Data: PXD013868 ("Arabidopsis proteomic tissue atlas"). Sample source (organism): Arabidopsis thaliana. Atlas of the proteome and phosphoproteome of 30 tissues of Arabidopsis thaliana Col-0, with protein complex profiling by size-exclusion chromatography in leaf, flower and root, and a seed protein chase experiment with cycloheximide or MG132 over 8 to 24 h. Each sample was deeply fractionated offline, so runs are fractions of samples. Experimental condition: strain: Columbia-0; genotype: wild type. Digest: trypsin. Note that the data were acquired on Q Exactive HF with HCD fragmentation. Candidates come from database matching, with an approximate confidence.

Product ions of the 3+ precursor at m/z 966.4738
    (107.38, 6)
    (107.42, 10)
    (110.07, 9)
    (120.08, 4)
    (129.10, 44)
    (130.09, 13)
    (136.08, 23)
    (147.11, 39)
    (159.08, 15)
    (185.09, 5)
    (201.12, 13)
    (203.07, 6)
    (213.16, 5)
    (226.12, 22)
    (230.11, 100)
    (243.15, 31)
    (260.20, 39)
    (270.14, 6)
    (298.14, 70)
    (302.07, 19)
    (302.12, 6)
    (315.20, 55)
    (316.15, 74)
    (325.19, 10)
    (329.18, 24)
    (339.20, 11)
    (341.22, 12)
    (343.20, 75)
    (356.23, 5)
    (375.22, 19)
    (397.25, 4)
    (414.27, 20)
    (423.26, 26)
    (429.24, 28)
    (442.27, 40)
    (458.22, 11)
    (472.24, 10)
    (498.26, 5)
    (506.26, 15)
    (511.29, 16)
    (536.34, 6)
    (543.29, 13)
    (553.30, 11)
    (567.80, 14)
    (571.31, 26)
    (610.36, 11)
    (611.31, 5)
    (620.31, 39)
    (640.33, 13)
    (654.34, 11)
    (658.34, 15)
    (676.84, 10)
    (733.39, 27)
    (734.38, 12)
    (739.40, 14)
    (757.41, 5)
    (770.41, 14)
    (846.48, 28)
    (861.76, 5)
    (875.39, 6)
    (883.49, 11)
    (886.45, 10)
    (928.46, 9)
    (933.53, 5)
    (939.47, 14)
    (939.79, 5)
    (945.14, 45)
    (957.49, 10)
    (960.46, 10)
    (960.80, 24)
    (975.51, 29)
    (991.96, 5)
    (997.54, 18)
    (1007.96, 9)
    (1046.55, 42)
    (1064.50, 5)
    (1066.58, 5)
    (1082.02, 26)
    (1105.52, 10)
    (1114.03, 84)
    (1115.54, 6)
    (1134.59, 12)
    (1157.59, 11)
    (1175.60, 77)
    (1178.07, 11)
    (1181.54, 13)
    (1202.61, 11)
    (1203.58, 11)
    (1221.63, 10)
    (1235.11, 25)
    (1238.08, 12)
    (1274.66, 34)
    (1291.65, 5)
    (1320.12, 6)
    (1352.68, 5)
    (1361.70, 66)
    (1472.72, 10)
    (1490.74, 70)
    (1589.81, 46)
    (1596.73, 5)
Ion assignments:
y1 147.11
y2 260.20
y3 423.26
y4 536.34
y6 770.41
y7 883.49
y8 997.54
y9 1134.59
y9 2+ 567.80
y10 1221.63
y10 2+ 611.31
y11 1352.68
y11 2+ 676.84
y13 1596.73
y17 2+ 991.96
y19 2+ 1114.03
y20 2+ 1178.07
y21 2+ 1235.11
y22 2+ 1291.65
b2 203.07
b3 316.15
b4 429.24
b11 1202.61
b18 2+ 1007.96
b19 2+ 1064.50
b21 2+ 1181.54
b22 2+ 1238.08
y1-H2O 129.10
y1-NH3 130.09
y19-CH4SO 2+ 1082.02
y19-NH3 2+ 1105.52
b3-H2O 298.14
b6-NH3 654.34
prec-CH4SO 3+ 945.14
prec-H2O 3+ 960.46
prec-NH3 3+ 960.80
internal LLN 341.22
internal LNK 356.23
Imm-H 110.07
Imm-F 120.08
Imm-Y 136.08
Matches:
- DSLLNKPFSEAVEDMSHNLSM(+15.99)IYLK	99%
Formula: C127H201N31O42S2
Error: +0.3 ppm
Intensity explained: 39%
Bonds covered: 18 of 24
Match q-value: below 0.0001
Neutral mass: 2896.400 Da